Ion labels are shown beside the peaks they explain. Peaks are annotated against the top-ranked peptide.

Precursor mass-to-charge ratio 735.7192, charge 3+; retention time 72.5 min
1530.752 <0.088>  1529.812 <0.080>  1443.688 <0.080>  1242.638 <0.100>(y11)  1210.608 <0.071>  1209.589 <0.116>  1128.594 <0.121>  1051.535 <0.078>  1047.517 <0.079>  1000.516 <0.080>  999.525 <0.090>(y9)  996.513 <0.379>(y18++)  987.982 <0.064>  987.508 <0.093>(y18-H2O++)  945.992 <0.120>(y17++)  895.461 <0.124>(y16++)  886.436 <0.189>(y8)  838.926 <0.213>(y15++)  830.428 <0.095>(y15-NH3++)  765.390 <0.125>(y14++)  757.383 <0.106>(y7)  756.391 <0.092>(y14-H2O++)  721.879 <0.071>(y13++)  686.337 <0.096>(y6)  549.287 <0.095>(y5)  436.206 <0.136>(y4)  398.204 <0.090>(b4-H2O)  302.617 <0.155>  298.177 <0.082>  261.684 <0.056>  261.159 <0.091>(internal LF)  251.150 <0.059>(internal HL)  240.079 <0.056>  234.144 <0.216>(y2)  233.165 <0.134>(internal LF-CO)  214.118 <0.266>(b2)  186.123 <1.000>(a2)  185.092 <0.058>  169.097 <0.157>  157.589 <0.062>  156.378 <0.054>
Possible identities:
  NVTTLFSSLDKIEAHLSDSK (0.99)
Modified residues: none
Theoretical neutral mass: 2204.1325 Da
Precursor error: +1.5 ppm
Matched intensity: 72%
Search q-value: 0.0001
Order not fixed by the main ion series: N1-V2, S8-L9, D10-K11, S17-D18, S19-K20

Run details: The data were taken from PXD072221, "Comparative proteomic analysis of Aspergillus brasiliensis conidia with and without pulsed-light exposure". Organism: Aspergillus brasiliensis CBS 101740. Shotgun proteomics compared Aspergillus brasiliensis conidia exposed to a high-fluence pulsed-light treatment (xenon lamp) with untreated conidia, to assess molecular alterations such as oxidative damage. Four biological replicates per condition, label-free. The sample: strain: CBS 101740; material: conidia; treatment: pulsed light; dose: 1.24 J/cm2. Peptides were generated by digestion with trypsin. Run on Q Exactive HF.